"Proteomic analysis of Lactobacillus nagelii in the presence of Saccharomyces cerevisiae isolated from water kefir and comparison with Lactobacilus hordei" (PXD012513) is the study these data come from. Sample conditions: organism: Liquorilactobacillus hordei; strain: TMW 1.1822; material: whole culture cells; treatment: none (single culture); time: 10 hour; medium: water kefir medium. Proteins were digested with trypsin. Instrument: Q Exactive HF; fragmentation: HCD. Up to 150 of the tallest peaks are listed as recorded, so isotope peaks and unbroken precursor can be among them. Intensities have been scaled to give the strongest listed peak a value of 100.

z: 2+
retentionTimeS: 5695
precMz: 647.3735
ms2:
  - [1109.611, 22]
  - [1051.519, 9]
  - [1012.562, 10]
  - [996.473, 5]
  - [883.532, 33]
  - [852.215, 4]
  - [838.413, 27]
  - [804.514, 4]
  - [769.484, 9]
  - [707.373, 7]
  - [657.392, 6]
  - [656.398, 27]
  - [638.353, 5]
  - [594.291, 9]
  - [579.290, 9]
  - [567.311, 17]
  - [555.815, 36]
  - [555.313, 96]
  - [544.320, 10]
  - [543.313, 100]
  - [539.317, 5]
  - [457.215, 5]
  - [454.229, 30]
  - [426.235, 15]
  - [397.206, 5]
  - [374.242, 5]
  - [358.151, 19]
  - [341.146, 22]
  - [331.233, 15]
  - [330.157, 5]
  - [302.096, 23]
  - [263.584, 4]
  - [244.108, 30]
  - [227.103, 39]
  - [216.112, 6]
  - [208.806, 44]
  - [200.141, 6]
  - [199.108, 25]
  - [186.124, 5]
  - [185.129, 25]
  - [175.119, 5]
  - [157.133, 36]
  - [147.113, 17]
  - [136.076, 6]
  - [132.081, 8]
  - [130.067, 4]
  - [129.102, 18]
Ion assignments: y(1) (147.113) | y(3) (331.233) | y(5) (543.313) | y(6) (656.398) | y(7) (769.484) | y(8) (883.532) | y(9) (1012.562) | y(10) (1109.611) | y(10)++ (555.313) | b(2) (185.129) | b(6) (638.353) | y(1)-H2O (129.102) | a(2) (157.133) | int PE-CO (199.108) | int PE (227.103) | int PEN (341.146) | int IPDA (397.206) | int PENL (454.229) | int PENLI (567.311) | y(5) iso1 (544.320) | y(10)++ iso1 (555.815)
Putative peptide: IAPENLIPDALK
Reliability: 0.99
Mods: none
Calculated mass: 1292.7340 Da
Bonds covered: 8 of 11
Protein match: DNA mismatch repair protein MutL (mutL, A0A3Q8C934)
Species: Liquorilactobacillus hordei
Observed mass: 1292.732 Da
Order not shown by the fragments: I1-A2, P8-D9, A10-L11
Likely co-fragmented peptide: GWNVMIADFNK, 2+, precursor 647.82. Ions: b(2) (244.108) | b(3) (358.151) | y(5) (594.291) | y(6) (707.373) | y(7) (838.413) | y(9) (1051.519)